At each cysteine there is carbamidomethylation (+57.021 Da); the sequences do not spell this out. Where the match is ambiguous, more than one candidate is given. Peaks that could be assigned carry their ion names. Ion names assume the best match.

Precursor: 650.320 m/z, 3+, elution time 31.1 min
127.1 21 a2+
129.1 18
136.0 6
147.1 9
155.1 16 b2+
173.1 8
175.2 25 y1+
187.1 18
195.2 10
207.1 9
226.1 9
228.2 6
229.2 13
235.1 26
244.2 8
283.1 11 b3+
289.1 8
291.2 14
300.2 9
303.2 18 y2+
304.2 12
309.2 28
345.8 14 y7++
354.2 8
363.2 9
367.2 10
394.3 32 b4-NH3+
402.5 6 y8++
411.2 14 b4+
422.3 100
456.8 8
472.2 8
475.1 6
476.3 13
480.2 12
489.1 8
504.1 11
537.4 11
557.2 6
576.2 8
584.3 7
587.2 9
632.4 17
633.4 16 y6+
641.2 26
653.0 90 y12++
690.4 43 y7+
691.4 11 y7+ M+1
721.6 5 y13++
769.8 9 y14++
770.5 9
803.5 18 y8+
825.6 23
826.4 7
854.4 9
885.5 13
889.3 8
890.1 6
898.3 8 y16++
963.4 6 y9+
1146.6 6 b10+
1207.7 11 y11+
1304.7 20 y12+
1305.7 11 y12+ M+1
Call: GPQQPHPPFCIGGSGEKR [confident]
Chemical formula: C84H129N27O25S; Calculated monoisotopic mass: 1947.9374 Da; Intensity explained: 42%; Bond coverage: 12 of 17; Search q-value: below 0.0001; Observed mass: 1947.938 Da

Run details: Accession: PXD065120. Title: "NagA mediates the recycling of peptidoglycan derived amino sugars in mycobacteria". This one is from Mycolicibacterium smegmatis. Cells grown in 7H9 to OD600 0.8, lysed by lysozyme, bead-beating and sonication; proteins run briefly on SDS-PAGE, in-gel trypsin digestion; nanoLC on Orbitrap Fusion, HCD, label-free. Sample conditions: material: whole cells; medium: Middlebrook 7H9; time: mid-exponential phase (OD600 0.8); genotype: nagA deletion mutant. Proteins were proteolysed with trypsin. Analysis was carried out on Orbitrap Fusion. Low-resolution MS/MS; allow 0.5 m/z on fragment masses.